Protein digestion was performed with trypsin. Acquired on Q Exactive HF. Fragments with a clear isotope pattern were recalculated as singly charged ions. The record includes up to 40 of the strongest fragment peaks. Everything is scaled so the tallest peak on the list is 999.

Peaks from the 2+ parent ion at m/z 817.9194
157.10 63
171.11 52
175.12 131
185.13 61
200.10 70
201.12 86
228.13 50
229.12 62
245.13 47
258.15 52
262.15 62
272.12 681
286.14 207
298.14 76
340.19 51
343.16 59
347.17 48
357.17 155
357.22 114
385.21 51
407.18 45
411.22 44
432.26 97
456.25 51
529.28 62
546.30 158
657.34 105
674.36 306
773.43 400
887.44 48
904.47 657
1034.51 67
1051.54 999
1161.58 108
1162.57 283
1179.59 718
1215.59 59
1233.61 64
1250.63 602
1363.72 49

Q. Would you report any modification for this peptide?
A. No modifications to list.

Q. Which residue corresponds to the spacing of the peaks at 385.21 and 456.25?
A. The separation is 71.04, consistent with alanine (A) at residue mass 71.04.

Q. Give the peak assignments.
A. 175.12 -> y1+ +R, 262.15 -> y2+ +S, 432.26 -> y4+ +GL, 546.30 -> y5+ +N, 674.36 -> y6+ +Q, 773.43 -> y7+ +V, 904.47 -> y8+ +M, 1051.54 -> y9+ +F, 1179.59 -> y10+ +Q, 1250.63 -> y11+ +A, 1363.72 -> y12+ +L, 157.10 -> b2+ +VG, 272.12 -> b3+ +D, 385.21 -> b4+ +L, 456.25 -> b5+ +A, 245.13 -> y2-NH3+, 529.28 -> y5-NH3+, 657.34 -> y6-NH3+, 887.44 -> y8-NH3+, 1034.51 -> y9-NH3+, 1161.58 -> y10-H2O+, 1162.57 -> y10-NH3+, 1233.61 -> y11-NH3+, 357.22 -> a4+, 171.11 -> int(GL), 185.13 -> int(LA), 200.10 -> int(AQ), 201.12 -> int(LS), 228.13 -> int(VQ), 229.12 -> int(DL), 258.15 -> int(GLS), 286.14 -> int(GDL), 347.17 -> int(AQF), 407.18 -> int(QFM)

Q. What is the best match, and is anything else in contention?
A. {"VGDLAQFMVQNGLSR": "confident"}

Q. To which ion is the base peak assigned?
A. m/z 1051.54 is identified as y9+, representing the last 9 residues (FMVQNGLSR), charge 1+.

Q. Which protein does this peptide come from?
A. Pyruvate carboxylase, mitochondrial (PC, P11498), residues 914 to 928.